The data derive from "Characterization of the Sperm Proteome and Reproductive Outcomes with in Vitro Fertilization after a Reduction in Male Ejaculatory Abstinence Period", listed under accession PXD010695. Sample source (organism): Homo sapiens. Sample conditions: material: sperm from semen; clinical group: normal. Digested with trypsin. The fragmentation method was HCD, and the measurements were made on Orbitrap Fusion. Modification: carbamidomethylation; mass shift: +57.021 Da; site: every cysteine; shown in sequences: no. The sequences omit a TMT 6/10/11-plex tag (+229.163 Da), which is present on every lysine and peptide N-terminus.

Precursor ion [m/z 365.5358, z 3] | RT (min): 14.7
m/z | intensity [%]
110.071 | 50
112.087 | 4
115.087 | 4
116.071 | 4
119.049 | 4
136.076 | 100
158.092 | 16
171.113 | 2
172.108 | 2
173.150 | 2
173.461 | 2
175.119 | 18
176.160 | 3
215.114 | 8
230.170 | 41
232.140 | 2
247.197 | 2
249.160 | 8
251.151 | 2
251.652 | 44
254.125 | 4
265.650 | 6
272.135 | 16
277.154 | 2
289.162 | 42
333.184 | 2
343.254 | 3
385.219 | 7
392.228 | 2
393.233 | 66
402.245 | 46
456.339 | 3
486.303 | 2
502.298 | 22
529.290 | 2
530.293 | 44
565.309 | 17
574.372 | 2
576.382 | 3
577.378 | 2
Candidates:
- YHYLGGR - high
Chemical formula: C48[13C]4H76N13[15N]O12
Precursor error: -1.5 ppm
Taxon: Homo sapiens
Neutral mass: 1093.586 Da
Fragment annotation:
y(1)	175.119
y(2)	232.140
y(3)	289.162
y(4)	402.245
y(5)	565.309
b(1)	393.233
b(2)	530.293
b(2)^2	265.650
y(1)-17	158.092
y(2)-17	215.114
y(3)-17	272.135
y(4)-17	385.219
a(2)	502.298
internal LG	171.113
internal YL-28	249.160
internal YL	277.154
imm. H	110.071
imm. R-17	112.087
imm. Y	136.076
tag ion	230.170